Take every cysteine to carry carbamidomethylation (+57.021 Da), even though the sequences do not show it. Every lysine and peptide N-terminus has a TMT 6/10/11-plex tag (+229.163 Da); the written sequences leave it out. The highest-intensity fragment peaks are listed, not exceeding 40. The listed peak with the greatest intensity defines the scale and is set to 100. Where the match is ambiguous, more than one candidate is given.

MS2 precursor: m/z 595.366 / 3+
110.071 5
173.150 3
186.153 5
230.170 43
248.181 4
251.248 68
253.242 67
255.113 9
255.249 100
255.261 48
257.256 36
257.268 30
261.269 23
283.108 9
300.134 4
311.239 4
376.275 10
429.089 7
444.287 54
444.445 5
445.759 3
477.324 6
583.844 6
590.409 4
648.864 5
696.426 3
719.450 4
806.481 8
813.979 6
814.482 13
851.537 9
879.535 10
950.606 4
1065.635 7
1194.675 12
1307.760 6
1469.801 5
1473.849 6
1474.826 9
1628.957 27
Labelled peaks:
y1 +K	376.275
y2 +T	477.324
y3 +L	590.409
y4 +E	719.450
y5 +S	806.481
y8^2+ +KEV	696.426
b3 +YKE	879.535
b5 +VS	1065.635
b6 +E	1194.675
b7 +L	1307.760
a3	851.537
cleaved tag	230.170
Candidate: YKEVSELTK
Posterior probability: 0.90
Modified residues: only the fixed ones
Share of listed intensity explained: 18%

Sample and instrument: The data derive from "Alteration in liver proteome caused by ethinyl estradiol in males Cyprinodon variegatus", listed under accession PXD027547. Sample organism: Cyprinodon variegatus. Sample conditions: run type: fraction series; material: liver; sex: male; TMT mix: 5 ethinyl estradiol 100 ng/L pools and 5 solvent control (DMSO) pools; time: 7 days exposure. Digested with trypsin. These spectra were measured on LTQ Orbitrap Elite.